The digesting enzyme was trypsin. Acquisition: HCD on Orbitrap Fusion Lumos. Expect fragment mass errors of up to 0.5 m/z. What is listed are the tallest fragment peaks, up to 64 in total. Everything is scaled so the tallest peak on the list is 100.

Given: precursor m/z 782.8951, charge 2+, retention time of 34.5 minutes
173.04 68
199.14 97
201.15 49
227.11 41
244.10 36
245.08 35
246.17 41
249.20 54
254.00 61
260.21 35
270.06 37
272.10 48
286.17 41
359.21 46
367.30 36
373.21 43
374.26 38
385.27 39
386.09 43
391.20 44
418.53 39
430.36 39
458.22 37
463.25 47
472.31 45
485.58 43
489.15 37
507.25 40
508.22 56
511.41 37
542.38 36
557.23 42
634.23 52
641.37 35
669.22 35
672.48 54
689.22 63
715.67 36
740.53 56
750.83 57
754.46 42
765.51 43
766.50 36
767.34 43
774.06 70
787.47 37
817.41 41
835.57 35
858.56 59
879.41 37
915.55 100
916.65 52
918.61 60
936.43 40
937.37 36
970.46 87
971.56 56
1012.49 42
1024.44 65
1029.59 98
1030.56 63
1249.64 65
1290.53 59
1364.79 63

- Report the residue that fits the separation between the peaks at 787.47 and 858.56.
  A gap of 71.09 fits alanine (A), residue mass 71.04.

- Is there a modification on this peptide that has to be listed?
  No modification to report.

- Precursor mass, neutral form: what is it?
  1563.776 Da = 2 × (m/z − 1.00728).

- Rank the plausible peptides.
  VTDGYNGADLEAIVK
ID confidence: very high, 99%

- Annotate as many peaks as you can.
  b2+	201.15
y2+	246.17
y3+	359.21
b4+	373.21
y4+	430.36
y6+	672.48
p-H2O++	774.06
y7+	787.47
y8+	858.56
y9+	915.55
y9+ iso1	916.65
y10+	1029.59
y10+ iso1	1030.56
y12+	1249.64
y13+	1364.79